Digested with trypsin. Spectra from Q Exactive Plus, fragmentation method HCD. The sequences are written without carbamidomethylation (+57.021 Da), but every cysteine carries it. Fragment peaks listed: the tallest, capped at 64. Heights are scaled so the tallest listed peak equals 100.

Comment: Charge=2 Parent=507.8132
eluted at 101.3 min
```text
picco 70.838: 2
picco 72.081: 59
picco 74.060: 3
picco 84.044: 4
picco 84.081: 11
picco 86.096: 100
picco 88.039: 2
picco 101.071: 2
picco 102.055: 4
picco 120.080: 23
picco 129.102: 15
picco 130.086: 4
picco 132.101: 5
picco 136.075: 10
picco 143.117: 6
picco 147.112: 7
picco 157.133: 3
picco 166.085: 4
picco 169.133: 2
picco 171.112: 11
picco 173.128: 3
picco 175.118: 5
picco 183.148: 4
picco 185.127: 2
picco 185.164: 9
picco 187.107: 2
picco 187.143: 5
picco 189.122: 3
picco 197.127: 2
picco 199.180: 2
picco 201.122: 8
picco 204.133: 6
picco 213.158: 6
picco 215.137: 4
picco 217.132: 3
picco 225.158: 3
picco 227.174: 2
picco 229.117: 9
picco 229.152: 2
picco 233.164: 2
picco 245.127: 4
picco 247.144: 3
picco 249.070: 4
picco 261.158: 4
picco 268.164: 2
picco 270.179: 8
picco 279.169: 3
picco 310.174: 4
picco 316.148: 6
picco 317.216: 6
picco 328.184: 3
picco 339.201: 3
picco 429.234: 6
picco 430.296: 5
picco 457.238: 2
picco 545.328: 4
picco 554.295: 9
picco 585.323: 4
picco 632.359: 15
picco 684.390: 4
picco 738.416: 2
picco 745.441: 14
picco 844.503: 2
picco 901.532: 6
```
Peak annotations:
ion	m/z
y1 +K	147.112
y2 +G	204.133
y3 +L	317.216
y4 +L	430.296
y5 +N[Deamidated]	545.328
y6 +S	632.359
y7 +I	745.441
y8 +V	844.503
y9 +G	901.532
b2 +LG	171.112
b3 +V	270.179
b6 +ISN[Deamidated]	585.323
y1-H2O	129.102
y1-NH3	130.086
y2-NH3	187.107
a2	143.117
int IS-CO	173.128
int VI-CO	185.164
int LL-CO	199.180
int IS	201.122
int VI	213.158
int LL	227.174
int N[Deamidated]L	229.117
int ISN[Deamidated]	316.148
int ISN[Deamidated]L	429.234
imm V	72.081
imm K-NH3	84.081
imm L/I	86.096
Candidate: LGVISN[Deamidated]LLGK
ID confidence: 0.99
Other possibilities: n/a
Calculated monoisotopic mass: 1013.6121 Da
Backbone bonds with an ion: 9 of 9
Order not fixed by the main ion series: none